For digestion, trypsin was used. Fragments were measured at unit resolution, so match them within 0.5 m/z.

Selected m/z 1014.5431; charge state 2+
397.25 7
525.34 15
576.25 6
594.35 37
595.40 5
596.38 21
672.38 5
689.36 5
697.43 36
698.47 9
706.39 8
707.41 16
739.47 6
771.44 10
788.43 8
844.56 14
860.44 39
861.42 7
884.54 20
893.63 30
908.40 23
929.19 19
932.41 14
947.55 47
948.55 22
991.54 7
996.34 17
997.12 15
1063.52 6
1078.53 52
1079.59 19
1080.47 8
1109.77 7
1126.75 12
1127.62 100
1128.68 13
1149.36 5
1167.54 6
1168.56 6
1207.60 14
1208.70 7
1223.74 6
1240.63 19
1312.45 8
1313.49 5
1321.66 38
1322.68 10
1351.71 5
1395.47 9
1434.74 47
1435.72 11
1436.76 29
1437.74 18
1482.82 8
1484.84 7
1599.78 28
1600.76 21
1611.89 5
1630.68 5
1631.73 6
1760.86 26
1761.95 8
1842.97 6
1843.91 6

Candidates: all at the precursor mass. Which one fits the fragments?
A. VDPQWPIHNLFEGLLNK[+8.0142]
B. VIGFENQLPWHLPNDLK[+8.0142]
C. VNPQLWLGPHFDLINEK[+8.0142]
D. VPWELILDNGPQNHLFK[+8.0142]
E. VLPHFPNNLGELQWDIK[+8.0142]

B; VIGFENQLPWHLPNDLK[+8.0142]. A count of matched b and y ions gives 1 for A, 12 for B, 3 for C, 2 for D and 9 for E.

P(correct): 0.99
Interpreted peaks:
| m/z | ion |
|---|---|
| 576.25 | y5-H2O |
| 594.35 | y5 |
| 595.40 | y5 M+1 |
| 689.36 | y6-H2O |
| 707.41 | y6 |
| 771.44 | b7-NH3 |
| 788.43 | b7 |
| 844.56 | y7 |
| 884.54 | b8-NH3 |
| 908.40 | y15++ |
| 1127.62 | y9 |
| 1128.68 | y9 M+1 |
| 1167.54 | b10-NH3 |
| 1223.74 | y10-NH3 |
| 1240.63 | y10 |
| 1321.66 | b11 |
| 1322.68 | b11 M+1 |
| 1351.71 | y11-NH3 |
| 1434.74 | b12 |
| 1435.72 | b12 M+1 |
| 1482.82 | y12 |
| 1611.89 | y13 |
| 1760.86 | b15 |
| 1761.95 | b15 M+1 |